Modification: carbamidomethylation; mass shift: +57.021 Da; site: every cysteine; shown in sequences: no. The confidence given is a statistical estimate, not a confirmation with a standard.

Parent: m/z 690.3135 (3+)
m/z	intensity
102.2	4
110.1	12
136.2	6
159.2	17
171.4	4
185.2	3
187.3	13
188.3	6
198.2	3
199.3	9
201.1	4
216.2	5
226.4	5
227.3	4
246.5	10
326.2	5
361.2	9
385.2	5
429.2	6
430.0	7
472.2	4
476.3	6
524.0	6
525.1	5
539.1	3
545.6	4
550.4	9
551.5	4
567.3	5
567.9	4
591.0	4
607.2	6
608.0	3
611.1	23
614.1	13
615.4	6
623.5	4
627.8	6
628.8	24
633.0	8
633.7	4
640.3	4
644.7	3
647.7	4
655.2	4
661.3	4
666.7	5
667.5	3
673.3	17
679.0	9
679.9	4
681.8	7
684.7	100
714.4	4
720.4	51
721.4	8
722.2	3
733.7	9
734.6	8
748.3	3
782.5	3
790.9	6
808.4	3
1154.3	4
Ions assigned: 623.5 y5, 720.4 y6, 361.2 y6^2, 567.3 y9^2, 633.0 y10^2, 733.7 y12^2, 790.9 y13^2, 216.2 b2, 550.4 b10^2, 199.3 b2-NH3, 472.2 b5-NH3, 673.3 b7-NH3, 684.7 parent-H2O^3, 110.1 imm H, 136.2 imm Y, 721.4 y6 13C
Best hit: QSEGSNSDMYLHPVAMFR
Probability correct: 99%
Modifications: none
Theoretical neutral mass: 2067.9142 Da
Precursor error: +2.1 ppm
Intensity explained: 47%
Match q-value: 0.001
Protein match: Glutamine synthetase (Glul, P15105)
Location: 69-86
Taxon: Mus musculus
Cleavage: one end was not made by the enzyme
Order taken from the database: Q1-S2, E3-S5, S7-D8, L11-H12, V14-R18

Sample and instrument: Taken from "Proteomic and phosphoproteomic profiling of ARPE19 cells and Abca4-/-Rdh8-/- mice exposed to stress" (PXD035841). Species listed for the study: Homo sapiens and Mus musculus. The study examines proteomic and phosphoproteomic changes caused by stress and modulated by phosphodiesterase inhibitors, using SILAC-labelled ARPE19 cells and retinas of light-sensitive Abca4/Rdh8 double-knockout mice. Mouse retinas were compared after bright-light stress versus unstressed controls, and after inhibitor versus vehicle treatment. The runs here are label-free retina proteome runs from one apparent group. Experimental condition: genotype: Abca4-/-Rdh8-/- double knockout; material: retina. Digested with trypsin. Instrument and fragmentation method: Orbitrap Fusion Lumos, HCD. MS2 resolution: low (0.5 m/z tolerance).